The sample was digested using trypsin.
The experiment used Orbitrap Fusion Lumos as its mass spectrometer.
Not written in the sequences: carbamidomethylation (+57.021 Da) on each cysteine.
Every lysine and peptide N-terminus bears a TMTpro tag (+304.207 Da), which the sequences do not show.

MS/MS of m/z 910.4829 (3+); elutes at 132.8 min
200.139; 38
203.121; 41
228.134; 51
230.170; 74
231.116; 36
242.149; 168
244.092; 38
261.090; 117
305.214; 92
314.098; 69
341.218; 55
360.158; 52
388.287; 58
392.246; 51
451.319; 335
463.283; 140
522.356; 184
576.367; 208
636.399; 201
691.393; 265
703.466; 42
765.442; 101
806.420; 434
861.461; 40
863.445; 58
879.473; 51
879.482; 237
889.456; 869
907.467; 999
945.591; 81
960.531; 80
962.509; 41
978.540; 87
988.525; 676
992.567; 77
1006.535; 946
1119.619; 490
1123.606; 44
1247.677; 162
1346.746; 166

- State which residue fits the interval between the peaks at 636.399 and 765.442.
  The residue mass of glutamate (E) is 129.043, which matches the gap of 129.043.

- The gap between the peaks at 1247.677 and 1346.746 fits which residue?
  The spacing of 99.069 matches valine (V), whose residue mass is 99.068.

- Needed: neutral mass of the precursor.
  Mass (neutral) 2728.427 Da, computed as (m/z − 1.00728) × 3.

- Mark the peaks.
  [(451.319, "y1 +K"), (522.356, "y2 +A"), (636.399, "y3 +N"), (765.442, "y4 +E"), (879.482, "y5 +N"), (992.567, "y6 +I"), (1123.606, "y7 +M"), (962.509, "y14^2"), (392.246, "b1 +S"), (463.283, "b2 +A"), (576.367, "b3 +L"), (691.393, "b4 +D"), (806.420, "b5 +D"), (907.467, "b6 +T"), (1006.535, "b7 +V"), (1119.619, "b8 +L"), (1247.677, "b9 +Q"), (1346.746, "b10 +V"), (889.456, "b6-H2O"), (988.525, "b7-H2O"), (879.473, "a6"), (978.540, "a7"), (200.139, "QV-CO internal"), (203.121, "VM-CO internal"), (228.134, "QV internal"), (231.116, "VM internal"), (242.149, "LQ internal"), (244.092, "NE internal"), (261.090, "ME internal"), (341.218, "VLQ internal"), (360.158, "VME internal"), (305.214, "intact tag")]

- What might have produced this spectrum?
  SALDDTVLQVMEMINENAK, firm, 99%

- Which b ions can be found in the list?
  b1, b2, b3, b4, b5, b6, b7, b8, b9 and b10.

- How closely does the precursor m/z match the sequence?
  m/z (calc) = 910.4830; error = -0.1 ppm.

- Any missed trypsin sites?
  Missed sites: 0.